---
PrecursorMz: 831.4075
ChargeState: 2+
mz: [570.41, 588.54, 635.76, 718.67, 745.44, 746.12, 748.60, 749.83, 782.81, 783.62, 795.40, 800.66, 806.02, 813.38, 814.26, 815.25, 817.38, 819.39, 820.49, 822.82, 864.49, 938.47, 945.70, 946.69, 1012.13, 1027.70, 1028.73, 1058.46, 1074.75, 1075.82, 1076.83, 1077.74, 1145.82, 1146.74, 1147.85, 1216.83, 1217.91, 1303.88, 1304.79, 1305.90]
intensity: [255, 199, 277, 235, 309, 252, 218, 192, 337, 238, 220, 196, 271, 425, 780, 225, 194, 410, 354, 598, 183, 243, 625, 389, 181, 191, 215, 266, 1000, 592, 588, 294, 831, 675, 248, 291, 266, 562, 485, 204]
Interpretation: TAGESAAEYFDLLFK - firm
Chemical formula: C77H112N16O25; Precursor mass error: +1.2 ppm; Bond coverage: 8 of 14; Observed mass: 1660.800 Da; Order not fixed by the main ion series: T1-A2, G3-E4, D11-K15
Ions assigned: 570.41 = b7-H2O; 588.54 = b7; 745.44 = y13^2; 782.81 = y6; 822.82 = precursor-H2O^2; 945.70 = y7; 946.69 = y7 13C; 1027.70 = b10; 1074.75 = y8; 1075.82 = y8 13C; 1145.82 = y9; 1146.74 = y9 13C; 1216.83 = y10; 1217.91 = y10 13C; 1303.88 = y11; 1304.79 = y11 13C

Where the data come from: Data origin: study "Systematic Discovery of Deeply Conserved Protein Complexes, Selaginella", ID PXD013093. The sample is from Selaginella moellendorffii. Conditions of this sample: run type: fraction series; material: green tissue; extract: native protein extract, size exclusion chromatography; fraction: SEC fraction 05. Proteins were proteolysed with trypsin. The peptides were measured on Orbitrap Fusion Lumos. Fragment masses are of low resolution, good to about 0.5 m/z.